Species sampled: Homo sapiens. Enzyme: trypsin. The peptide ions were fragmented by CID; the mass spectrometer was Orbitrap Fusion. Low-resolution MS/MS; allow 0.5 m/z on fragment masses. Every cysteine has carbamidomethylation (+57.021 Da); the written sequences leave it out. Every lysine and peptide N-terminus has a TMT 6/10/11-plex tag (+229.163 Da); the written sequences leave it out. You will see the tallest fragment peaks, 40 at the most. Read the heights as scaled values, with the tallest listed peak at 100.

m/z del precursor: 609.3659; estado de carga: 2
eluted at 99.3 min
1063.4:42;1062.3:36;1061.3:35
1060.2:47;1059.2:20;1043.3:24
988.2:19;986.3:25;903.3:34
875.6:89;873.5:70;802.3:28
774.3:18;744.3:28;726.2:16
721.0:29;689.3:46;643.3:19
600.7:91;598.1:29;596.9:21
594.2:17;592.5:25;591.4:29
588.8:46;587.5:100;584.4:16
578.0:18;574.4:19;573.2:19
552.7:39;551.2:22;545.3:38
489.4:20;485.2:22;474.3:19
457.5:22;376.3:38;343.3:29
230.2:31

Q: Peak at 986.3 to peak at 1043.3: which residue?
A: Gap 57.0: glycine (G), residue mass 57.0.

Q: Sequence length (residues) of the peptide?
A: Peptide length = 9 residues.

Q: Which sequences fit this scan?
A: LMTNLALGR [high]

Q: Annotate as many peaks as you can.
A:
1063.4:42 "?";1062.3:36 "?";1061.3:35 "?"
1060.2:47 "?";1059.2:20 "?";1043.3:24 "b(8)"
988.2:19 "?";986.3:25 "b(7)";903.3:34 "?"
875.6:89 "y(8)";873.5:70 "b(6)";802.3:28 "b(5)"
774.3:18 "?";744.3:28 "y(7)";726.2:16 "?"
721.0:29 "?";689.3:46 "b(4)";643.3:19 "y(6)"
600.7:91 "prec-H2O++";598.1:29 "?";596.9:21 "?"
594.2:17 "?";592.5:25 "?";591.4:29 "?"
588.8:46 "?";587.5:100 "?";584.4:16 "?"
578.0:18 "?";574.4:19 "?";573.2:19 "?"
552.7:39 "?";551.2:22 "?";545.3:38 "?"
489.4:20 "?";485.2:22 "?";474.3:19 "b(2)"
457.5:22 "?";376.3:38 "?";343.3:29 "b(1)"
230.2:31 "?"

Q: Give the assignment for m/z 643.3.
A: For m/z 643.3, the assignment is y(6): the last 6 residues (NLALGR), charge 1+.